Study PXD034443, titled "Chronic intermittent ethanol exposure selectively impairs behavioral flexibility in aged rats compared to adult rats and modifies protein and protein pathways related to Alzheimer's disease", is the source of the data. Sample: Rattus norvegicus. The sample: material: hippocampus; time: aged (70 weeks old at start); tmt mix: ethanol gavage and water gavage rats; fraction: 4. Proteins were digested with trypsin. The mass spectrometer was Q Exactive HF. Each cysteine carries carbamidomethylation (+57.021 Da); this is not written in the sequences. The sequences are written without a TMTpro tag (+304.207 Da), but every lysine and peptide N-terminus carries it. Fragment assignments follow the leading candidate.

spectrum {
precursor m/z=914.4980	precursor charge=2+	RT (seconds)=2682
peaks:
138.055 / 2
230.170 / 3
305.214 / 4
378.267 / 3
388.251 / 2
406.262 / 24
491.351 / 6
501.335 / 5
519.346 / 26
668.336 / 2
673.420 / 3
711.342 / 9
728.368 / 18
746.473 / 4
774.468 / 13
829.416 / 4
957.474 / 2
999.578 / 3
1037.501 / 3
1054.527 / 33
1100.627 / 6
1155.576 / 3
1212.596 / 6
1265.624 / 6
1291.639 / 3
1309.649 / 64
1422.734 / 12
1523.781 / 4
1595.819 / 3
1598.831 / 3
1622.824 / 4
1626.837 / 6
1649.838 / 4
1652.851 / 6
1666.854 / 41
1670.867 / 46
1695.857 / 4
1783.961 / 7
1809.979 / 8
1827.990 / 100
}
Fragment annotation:
y8: 728.368
y9 +T: 829.416
y11 +GA: 957.474
y12 +P: 1054.527
y13 +T: 1155.576
y14 +G: 1212.596
y15 +P: 1309.649
y16 +L: 1422.734
b1 +T: 406.262
b2 +L: 519.346
b4 +PG: 673.420
b5 +T: 774.468
b8 +PGA: 999.578
b9 +T: 1100.627
y8-NH3: 711.342
y12-NH3: 1037.501
y15-H2O: 1291.639
b2-H2O: 501.335
a1: 378.267
a2: 491.351
a5: 746.473
precursor: 1827.990
whole tag: 305.214
Peptide call: TLPGTPGATPPASGGSR
ID confidence: firm, 99%
Runners-up: none found
Modified residues: only the fixed ones; Share of listed intensity explained: 70%; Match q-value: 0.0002; Measured neutral mass: 1826.981 Da